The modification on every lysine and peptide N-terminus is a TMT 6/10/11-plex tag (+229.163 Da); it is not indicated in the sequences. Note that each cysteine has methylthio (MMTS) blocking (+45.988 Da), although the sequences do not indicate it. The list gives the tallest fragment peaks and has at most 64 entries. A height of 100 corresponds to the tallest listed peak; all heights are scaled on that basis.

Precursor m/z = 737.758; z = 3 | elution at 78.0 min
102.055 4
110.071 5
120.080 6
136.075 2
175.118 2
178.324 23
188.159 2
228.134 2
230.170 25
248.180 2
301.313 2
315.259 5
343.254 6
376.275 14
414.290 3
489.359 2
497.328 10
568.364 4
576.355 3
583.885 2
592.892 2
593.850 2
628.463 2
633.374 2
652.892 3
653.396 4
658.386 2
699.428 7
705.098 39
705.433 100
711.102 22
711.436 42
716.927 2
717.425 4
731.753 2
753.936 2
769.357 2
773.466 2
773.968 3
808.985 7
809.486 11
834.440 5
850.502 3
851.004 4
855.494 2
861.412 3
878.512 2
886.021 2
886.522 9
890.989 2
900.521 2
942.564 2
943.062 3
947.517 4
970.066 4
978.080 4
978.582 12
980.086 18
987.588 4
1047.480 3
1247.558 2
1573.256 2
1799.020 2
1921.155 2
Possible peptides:
1. LAT(ph)ALQKLEEAEK	99%
Mods: phosphorylation on T3; Chemical formula: C87[13C]12H171N19[15N]3O31P; Monoisotopic mass: 2210.2532 Da; Share of listed intensity explained: 35%; Backbone bonds with an ion: 11 of 12; Neutral mass: 2210.252 Da
Ion assignments: 376.275 y1, 576.355 y3, 834.440 y5, 947.517 y6, 652.892 y7^2+, 716.927 y8^2+, 773.466 y9^2+, 808.985 y10^2+, 343.254 b1, 414.290 b2, 753.936 b9^2+, 850.502 y11-H3PO4^2+, 886.021 y12-H3PO4^2+, 497.328 b3-H3PO4, 568.364 b4-H3PO4, 583.885 b7-H3PO4^2+, 315.259 a1, 705.098 p-H3PO4^3+, 731.753 p-H2O^3+, 102.055 E immonium, 230.170 whole tag, 653.396 y7^2+ iso1, 773.968 y9^2+ iso1, 809.486 y10^2+ iso1, 851.004 y11-H3PO4^2+ iso1

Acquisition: Species of origin: Mus musculus. Experimental condition: strain: C57BL/6J; material: quadriceps muscle; extract: TiO2 phosphopeptide enrichment (acetyl-lysine flow-through); sex: female; mixed groups: young, aged, aged + Corylin, pooled reference. Enzyme: trypsin. Tandem mass spectra were obtained on Orbitrap Fusion Lumos.